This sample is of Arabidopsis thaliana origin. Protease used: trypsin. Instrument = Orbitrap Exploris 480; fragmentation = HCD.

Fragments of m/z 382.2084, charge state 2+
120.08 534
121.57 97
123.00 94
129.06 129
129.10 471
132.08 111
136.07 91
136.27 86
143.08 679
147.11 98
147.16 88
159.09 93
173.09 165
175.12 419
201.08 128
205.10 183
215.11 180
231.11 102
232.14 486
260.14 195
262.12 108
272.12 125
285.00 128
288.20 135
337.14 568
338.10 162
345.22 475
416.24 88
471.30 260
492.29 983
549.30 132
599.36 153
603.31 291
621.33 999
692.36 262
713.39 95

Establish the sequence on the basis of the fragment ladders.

The neutral mass calculated from the precursor m/z 382.2084 and charge 2+ is 762.402 Da.

y ladder as read from the C-terminus, with water plus a proton (19.018) as the base:
y1 175.12: +156.10 = R
y2 232.14: +57.02 = G
y3 345.22: +113.08 = L/I
y4 492.29: +147.07 = F
y5 621.33: +129.04 = E
y6 692.36: +71.03 = A
From the last y ion to the intact peptide (MH+): 71.05 = A

b ladder as read from the N-terminus, with a proton (1.007) as the base:
b2 143.08: +142.07 = possibly A + A
b3 272.12: +129.04 = E

With a calculated mass of 762.402 Da, AAEFLGR is the matched peptide. The mass differences alone cannot distinguish L from I.

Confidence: very high, 99%
Annotation:
- y(1), 175.12
- y(2), 232.14
- y(3), 345.22
- y(4), 492.29
- y(5), 621.33
- y(6), 692.36
- b(2), 143.08
- b(3), 272.12
- y(2)-NH3, 215.11
- y(5)-H2O, 603.31
- AE-CO internal, 173.09
- AE internal, 201.08
- immonium F, 120.08